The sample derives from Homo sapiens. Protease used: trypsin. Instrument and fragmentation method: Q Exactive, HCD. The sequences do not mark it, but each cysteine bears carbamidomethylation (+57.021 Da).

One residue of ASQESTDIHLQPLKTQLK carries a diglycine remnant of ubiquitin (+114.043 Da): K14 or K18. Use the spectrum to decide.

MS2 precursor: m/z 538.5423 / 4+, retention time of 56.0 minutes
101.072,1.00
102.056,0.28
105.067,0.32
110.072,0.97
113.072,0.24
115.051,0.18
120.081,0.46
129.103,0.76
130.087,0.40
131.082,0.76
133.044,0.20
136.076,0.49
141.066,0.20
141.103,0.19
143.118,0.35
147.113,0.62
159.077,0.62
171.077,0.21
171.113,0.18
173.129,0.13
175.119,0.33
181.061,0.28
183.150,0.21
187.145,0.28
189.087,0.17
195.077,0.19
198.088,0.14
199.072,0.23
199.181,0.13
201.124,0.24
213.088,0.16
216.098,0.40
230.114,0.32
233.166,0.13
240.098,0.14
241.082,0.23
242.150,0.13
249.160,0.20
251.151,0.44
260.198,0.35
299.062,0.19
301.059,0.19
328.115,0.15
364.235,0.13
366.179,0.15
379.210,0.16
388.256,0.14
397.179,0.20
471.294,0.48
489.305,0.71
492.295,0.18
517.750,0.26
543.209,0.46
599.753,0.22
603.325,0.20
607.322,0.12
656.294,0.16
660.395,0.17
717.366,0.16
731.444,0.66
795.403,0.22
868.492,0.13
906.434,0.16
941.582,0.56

The signal assigned to y1 at 147.113, y2 at 260.198 and y4 at 489.305 is compatible with K14 and not with K18. Assigned site K14: ASQESTDIHLQPLK(+114.04)TQLK.

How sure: confident, 99%
Ion assignments:
mz,ion
147.113,y1
260.198,y2
388.256,y3
489.305,y4
731.444,y5
941.582,y7
471.294,y7^2+
660.395,y10^2+
868.492,y14^2+
159.077,b2
129.103,y1-H2O
130.087,y1-NH3
141.066,b2-H2O
131.082,a2
364.235,int(IHL)
366.179,int(DIH)
379.210,int(HLQ)
492.295,int(IHLQ)
101.072,immonium Q
102.056,immonium E
110.072,immonium H